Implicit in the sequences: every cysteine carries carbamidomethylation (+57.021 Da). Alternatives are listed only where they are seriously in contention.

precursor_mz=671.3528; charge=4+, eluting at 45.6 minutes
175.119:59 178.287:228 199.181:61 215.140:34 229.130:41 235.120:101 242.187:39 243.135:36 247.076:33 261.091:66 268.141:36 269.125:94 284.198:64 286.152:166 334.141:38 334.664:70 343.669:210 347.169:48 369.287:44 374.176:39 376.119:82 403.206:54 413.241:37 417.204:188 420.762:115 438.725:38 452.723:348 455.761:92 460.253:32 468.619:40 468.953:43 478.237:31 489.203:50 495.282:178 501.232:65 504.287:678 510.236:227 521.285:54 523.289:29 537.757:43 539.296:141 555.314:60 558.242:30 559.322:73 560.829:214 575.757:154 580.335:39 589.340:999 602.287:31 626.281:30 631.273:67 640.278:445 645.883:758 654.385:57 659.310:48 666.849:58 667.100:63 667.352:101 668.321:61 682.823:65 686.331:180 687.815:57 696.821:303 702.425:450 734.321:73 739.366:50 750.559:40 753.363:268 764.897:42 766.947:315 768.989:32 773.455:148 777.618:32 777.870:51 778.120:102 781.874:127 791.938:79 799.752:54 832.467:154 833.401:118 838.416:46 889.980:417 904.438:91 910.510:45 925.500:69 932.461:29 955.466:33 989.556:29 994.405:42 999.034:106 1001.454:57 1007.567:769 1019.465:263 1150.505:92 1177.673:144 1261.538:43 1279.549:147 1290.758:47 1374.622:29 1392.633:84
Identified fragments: y1 at 175.119, TI internal at 215.140, PH internal at 235.120, EL internal at 243.135, DM internal at 247.076, ME internal at 261.091, b2-18 at 268.141, b2-17 at 269.125, LIG internal at 284.198, b2 at 286.152, FAD internal at 334.141, b6-18^2 at 334.664, b6^2 at 343.669, y3 at 347.169, MEL internal at 374.176, DME internal at 376.119, ELIG internal at 413.241, b7^2 at 417.204, b8^2 at 452.723, y8^2 at 455.761, y4 at 460.253, y13^3 at 468.619, y13^3 13C at 468.953, DMEL internal at 489.203, y9-18^2 at 495.282, b9-18^2 at 501.232, y9^2 at 504.287, b9^2 at 510.236, b5-18 at 521.285, b5 at 539.296, y15^3 at 555.314, y5 at 559.322, y10^2 at 560.829, b10^2 at 575.757, y11-18^2 at 580.335, y11^2 at 589.340, b11-18^2 at 631.273, b11^2 at 640.278, y12^2 at 645.883, prec-18^4 at 666.849, prec-17^4 at 667.100, prec-17^4 13C at 667.352, b6-18 at 668.321, b6 at 686.331, b12-18^2 at 687.815, b12^2 at 696.821, y13^2 at 702.425, b13^2 at 753.363, y14^2 at 766.947, y7 at 773.455, b14^2 at 781.874, y22^3 at 799.752, y15^2 at 832.467, b7 at 833.401, b15^2 at 838.416, y16^2 at 889.980, b8 at 904.438, y8 at 910.510, y17^2 at 925.500, b17^2 at 955.466, y9-18 at 989.556, y18^2 at 999.034, b9-18 at 1001.454, y9 at 1007.567, b9 at 1019.465, b10 at 1150.505, y11 at 1177.673, b11-18 at 1261.538, b11 at 1279.549, y12 at 1290.758, b12-18 at 1374.622, b12 at 1392.633
Best match: ERPGVM(ox)FADMELIGIPHTIVLGDR (confident)
Elemental formula: C118H192N32O35S2
Precursor mass error: +5.6 ppm
Backbone bonds with an ion: 18 of 23
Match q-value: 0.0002
From protein: Proline--tRNA ligase (proS, Q8X8W2)
Location: 514-537
Taxon: Escherichia coli
Stretches of unproven order: E1-R2, P3-V5, T18-I19, G22-D23

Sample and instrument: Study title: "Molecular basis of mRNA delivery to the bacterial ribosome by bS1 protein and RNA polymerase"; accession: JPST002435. Organism: Escherichia coli. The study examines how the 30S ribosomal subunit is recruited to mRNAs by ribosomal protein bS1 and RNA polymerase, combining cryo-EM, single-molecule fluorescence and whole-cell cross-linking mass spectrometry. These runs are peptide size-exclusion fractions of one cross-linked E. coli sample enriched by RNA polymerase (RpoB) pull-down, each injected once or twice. Digestion enzyme: trypsin. For these measurements the instrument was Orbitrap Fusion Lumos and fragmentation was done by HCD.